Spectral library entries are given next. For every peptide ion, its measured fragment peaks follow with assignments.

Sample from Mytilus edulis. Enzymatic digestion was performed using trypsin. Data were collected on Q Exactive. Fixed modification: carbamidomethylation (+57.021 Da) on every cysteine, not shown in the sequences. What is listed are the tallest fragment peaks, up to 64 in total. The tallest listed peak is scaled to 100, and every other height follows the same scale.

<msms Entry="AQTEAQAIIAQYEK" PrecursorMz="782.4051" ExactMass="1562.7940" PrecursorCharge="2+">
<msms>
<pt MZ="1365.71" height="30" annotation="y12 isotope"/>
<pt MZ="1364.72" height="25" annotation="y12"/>
<pt MZ="1264.63" height="12"/>
<pt MZ="1141.54" height="9"/>
<pt MZ="1140.52" height="47"/>
<pt MZ="1134.61" height="43" annotation="y10"/>
<pt MZ="1119.53" height="9"/>
<pt MZ="1102.54" height="100"/>
<pt MZ="1063.57" height="32" annotation="y9"/>
<pt MZ="1046.54" height="25" annotation="y9-NH3"/>
<pt MZ="1043.48" height="9"/>
<pt MZ="946.42" height="11"/>
<pt MZ="938.44" height="11"/>
<pt MZ="935.53" height="51" annotation="y8"/>
<pt MZ="877.47" height="11"/>
<pt MZ="864.48" height="40" annotation="y7"/>
<pt MZ="791.40" height="26"/>
<pt MZ="784.43" height="21"/>
<pt MZ="751.40" height="50" annotation="y6"/>
<pt MZ="713.40" height="41"/>
<pt MZ="692.33" height="25"/>
<pt MZ="638.31" height="77" annotation="y5"/>
<pt MZ="629.33" height="13"/>
<pt MZ="628.34" height="69"/>
<pt MZ="614.31" height="10"/>
<pt MZ="570.76" height="44"/>
<pt MZ="567.27" height="25" annotation="y4"/>
<pt MZ="550.25" height="18" annotation="y4-NH3"/>
<pt MZ="522.23" height="10"/>
<pt MZ="501.23" height="27" annotation="b5"/>
<pt MZ="483.22" height="11" annotation="b5-H2O"/>
<pt MZ="439.22" height="35" annotation="y3"/>
<pt MZ="412.18" height="14" annotation="b4-H2O"/>
<pt MZ="395.16" height="9"/>
<pt MZ="346.11" height="39"/>
<pt MZ="341.15" height="11"/>
<pt MZ="328.10" height="29"/>
<pt MZ="313.19" height="13" annotation="int. QAI"/>
<pt MZ="301.15" height="25" annotation="b3"/>
<pt MZ="298.14" height="9"/>
<pt MZ="284.12" height="11" annotation="b3-NH3"/>
<pt MZ="283.14" height="23" annotation="b3-H2O"/>
<pt MZ="271.14" height="11" annotation="int. AQA"/>
<pt MZ="259.07" height="15"/>
<pt MZ="247.11" height="10"/>
<pt MZ="231.10" height="15" annotation="int. TE"/>
<pt MZ="227.10" height="13"/>
<pt MZ="226.12" height="10"/>
<pt MZ="215.14" height="12"/>
<pt MZ="213.09" height="29" annotation="int. TE-H2O"/>
<pt MZ="203.10" height="9" annotation="int. TE-CO"/>
<pt MZ="200.10" height="93" annotation="b2"/>
<pt MZ="195.08" height="10"/>
<pt MZ="185.09" height="14"/>
<pt MZ="183.15" height="11"/>
<pt MZ="183.08" height="36" annotation="b2-NH3"/>
<pt MZ="175.12" height="44"/>
<pt MZ="169.13" height="12"/>
<pt MZ="147.11" height="26" annotation="y1"/>
<pt MZ="136.08" height="43" annotation="immonium Y"/>
<pt MZ="130.09" height="12" annotation="y1-NH3"/>
<pt MZ="129.10" height="62" annotation="y1-H2O"/>
<pt MZ="120.08" height="27"/>
<pt MZ="110.07" height="27"/>
</msms>
</msms>
Reliability: high